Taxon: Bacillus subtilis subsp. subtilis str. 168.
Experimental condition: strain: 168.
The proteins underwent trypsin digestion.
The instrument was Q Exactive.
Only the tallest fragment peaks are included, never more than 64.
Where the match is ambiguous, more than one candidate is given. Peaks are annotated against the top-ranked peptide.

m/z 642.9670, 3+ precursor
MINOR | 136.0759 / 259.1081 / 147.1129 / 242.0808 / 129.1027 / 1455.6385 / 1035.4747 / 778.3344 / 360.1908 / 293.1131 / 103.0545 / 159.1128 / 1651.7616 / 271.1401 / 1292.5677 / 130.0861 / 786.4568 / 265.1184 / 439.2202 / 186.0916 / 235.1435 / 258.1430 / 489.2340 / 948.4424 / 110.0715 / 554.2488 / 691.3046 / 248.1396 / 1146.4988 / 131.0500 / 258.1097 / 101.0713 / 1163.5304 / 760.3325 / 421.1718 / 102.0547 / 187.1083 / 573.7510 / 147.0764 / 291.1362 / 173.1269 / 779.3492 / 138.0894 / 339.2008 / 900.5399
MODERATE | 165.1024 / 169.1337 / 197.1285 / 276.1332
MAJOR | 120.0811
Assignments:
mz,ion
147.11,y1 +K
439.22,y3 +YE
554.25,y4 +D
691.30,y5 +H
778.33,y6 +S
948.44,y8 +GL
1035.47,y9 +S
1163.53,y10 +Q
1292.57,y11 +E
1455.64,y12 +Y
276.13,b2 +FQ
1651.76,b14
129.10,y1-H2O
130.09,y1-NH3
258.14,y2-H2O
760.33,y6-H2O
1146.50,y10-NH3
573.75,y10-NH3^2
259.11,b2-NH3
248.14,a2
169.13,int(PV-CO)
197.13,int(PV)
258.11,int(EQ)
265.12,int(YE-CO)
293.11,int(YE)
360.19,int(PVY)
421.17,int(YEQ)
489.23,int(PVYE)
101.07,immonium Q
102.05,immonium E
110.07,immonium H
120.08,immonium F
136.08,immonium Y
Best candidate: FQPVYEQSGLSHDYEK
Confidence: high
Modifications: none | Formula: C87H123N21O29 | Mass error: -0.2 ppm | Share of listed intensity explained: 77% | Bond coverage: 12 of 15 | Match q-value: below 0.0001 | Taxon: Bacillus subtilis | Residues the ladder does not order: F1-Q2, P3-V4, G9-L10